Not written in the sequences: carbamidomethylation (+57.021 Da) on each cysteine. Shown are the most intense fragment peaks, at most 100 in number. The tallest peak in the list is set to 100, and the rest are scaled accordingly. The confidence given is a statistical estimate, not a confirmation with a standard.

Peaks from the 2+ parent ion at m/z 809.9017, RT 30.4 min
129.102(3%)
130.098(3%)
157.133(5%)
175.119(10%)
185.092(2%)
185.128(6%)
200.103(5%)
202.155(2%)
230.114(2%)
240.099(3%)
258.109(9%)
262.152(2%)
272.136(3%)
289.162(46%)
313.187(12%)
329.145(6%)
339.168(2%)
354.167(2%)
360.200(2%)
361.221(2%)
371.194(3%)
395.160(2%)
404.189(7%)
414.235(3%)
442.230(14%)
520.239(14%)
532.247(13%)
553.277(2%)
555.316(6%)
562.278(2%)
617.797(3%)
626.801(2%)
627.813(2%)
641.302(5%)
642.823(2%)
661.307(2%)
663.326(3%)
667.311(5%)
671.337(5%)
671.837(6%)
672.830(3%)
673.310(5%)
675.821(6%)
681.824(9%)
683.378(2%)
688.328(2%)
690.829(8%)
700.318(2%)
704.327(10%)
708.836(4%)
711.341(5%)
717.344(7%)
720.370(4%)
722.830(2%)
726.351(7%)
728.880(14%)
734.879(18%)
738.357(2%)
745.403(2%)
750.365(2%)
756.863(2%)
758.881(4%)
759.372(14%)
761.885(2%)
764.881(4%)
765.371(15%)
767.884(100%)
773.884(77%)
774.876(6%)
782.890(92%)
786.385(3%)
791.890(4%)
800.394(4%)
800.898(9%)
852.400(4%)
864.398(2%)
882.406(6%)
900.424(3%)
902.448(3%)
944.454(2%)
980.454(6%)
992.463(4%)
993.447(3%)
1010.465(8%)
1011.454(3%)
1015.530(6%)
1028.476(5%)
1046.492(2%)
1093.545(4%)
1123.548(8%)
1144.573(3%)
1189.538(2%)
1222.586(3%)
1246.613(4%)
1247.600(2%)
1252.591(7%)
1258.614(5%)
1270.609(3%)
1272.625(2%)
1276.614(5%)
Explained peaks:
* 175.119 = y(1) +R
* 289.162 = y(2) +N
* 404.189 = y(3) +D
* 532.247 = y(4) +Q
* 185.128 = b(2) +LA
* 313.187 = b(3) +Q
* 442.230 = b(4) +E
* 555.316 = b(5) +L
* 683.378 = b(6) +Q
* 272.136 = y(2)-NH3
* 1046.492 = y(7)-H2O
* 708.836 = y(10)-H2O^2+
* 157.133 = a(2)
* 414.235 = a(4)
* 800.898 = precursor-H2O^2+
Proposed peptide: LAQELQNK[+162.0528]QDNR
Confidence: probable
Mods: a hexose on K8
Chemical formula: C65H111N21O27
Calculated monoisotopic mass: 1617.7958 Da
Explained intensity: 18%
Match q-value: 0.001
Protein: 11S globulin (BnaA08g13680D, A0A078FMU9)
Protein positions: 254-265
Neutral mass: 1617.789 Da

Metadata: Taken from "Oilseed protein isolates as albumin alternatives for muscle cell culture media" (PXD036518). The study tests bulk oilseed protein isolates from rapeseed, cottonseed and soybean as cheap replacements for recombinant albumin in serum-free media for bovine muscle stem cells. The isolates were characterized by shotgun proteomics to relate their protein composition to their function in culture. The proteins were cleaved with trypsin. The spectra come from Orbitrap Exploris 480, and fragmentation was by HCD.